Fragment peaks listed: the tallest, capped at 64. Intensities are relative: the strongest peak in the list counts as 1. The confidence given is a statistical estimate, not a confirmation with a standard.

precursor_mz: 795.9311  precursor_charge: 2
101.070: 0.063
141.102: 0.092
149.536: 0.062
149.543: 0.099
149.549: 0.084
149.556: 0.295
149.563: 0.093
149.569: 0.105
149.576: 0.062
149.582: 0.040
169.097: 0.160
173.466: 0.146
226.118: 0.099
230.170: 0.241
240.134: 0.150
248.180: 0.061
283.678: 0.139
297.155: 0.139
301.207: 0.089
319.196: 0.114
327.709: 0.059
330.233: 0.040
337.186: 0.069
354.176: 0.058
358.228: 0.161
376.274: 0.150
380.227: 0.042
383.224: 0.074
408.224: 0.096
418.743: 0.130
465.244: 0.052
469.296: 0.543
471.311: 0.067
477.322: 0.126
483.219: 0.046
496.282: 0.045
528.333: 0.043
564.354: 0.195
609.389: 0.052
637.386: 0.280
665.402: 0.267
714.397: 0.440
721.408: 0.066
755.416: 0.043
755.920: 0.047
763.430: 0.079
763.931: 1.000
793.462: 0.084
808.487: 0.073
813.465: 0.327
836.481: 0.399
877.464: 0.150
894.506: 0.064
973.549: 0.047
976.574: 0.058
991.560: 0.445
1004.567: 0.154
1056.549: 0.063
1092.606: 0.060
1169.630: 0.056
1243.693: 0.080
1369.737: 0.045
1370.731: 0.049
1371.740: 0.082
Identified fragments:
376.27	y1 +K[+229.1629]
877.46	y5
358.23	b1 +[+229.1629]-Q
471.31	b2 +I
528.33	b3 +G
714.40	b5 +AD
813.47	y5-CH4SO
1056.55	y8-CH4SO
1169.63	y9-CH4SO
330.23	a1
763.93	prec-CH4SO²⁺
101.07	imm Q
230.17	cleaved tag
Best match: [+229.1629]-QIGADPEM[+15.9949]QK[+229.1629] (prob. 90%)
Modifications: a TMT 6/10/11-plex tag on the N-terminus, oxidation on M8 and a TMT 6/10/11-plex tag on K10
Elemental formula: C62[13C]8H117N15[15N]2O22S
Calculated monoisotopic mass: 1589.8489 Da
Precursor error: -0.8 ppm
Intensity explained: 32%
Backbone bonds with an ion: 5 of 9
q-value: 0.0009
Protein: Eukaryotic translation initiation factor 3 subunit A (TIF32, G0SHB1)
Taxon: Chaetomium thermophilum
Measured neutral mass: 1589.848 Da
Residues the ladder does not order: A4-D5, P6-Q9

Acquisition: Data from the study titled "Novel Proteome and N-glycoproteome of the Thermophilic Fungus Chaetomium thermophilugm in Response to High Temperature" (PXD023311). Sample origin: Thermochaetoides thermophila. The proteins underwent trypsin digestion. Spectra were recorded on Q Exactive Plus using HCD fragmentation.